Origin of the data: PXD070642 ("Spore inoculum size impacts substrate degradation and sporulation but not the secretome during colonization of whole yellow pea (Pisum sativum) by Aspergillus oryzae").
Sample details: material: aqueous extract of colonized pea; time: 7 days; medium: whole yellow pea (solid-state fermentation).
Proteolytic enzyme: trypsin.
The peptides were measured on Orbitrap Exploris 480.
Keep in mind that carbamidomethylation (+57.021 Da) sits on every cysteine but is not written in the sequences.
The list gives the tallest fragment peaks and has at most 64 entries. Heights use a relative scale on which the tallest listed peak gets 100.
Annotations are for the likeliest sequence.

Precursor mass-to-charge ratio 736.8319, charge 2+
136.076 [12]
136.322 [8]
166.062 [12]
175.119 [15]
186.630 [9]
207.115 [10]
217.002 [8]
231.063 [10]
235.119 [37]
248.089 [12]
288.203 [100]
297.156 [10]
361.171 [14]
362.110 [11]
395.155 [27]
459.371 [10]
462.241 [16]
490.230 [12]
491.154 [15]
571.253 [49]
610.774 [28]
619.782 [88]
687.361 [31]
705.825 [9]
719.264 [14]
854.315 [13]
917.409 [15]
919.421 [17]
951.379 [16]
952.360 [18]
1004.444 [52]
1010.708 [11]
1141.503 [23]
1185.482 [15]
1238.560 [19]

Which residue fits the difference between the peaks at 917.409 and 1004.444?
Peak-to-peak difference 87.035; matches serine (S), residue mass 87.032.

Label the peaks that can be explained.
175.119  y1 +R
288.203  y2 +L
687.361  y5 +HFD
917.409  y7 +DD
1004.444  y8 +S
1141.503  y9 +H
571.253  y9²⁺
1238.560  y10 +P
619.782  y10²⁺
610.774  y10-H2O²⁺
207.115  a2
231.063  int(DD)
235.119  int(PH)
136.076  imm. Y

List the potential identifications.
YAPHSDDHFDLR - confident

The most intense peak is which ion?
The peak at m/z 288.203 belongs to y2, i.e. the last 2 residues (LR), charge 1+.

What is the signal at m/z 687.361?
It is y5 at m/z 687.361: the last 5 residues (HFDLR), charge 1+.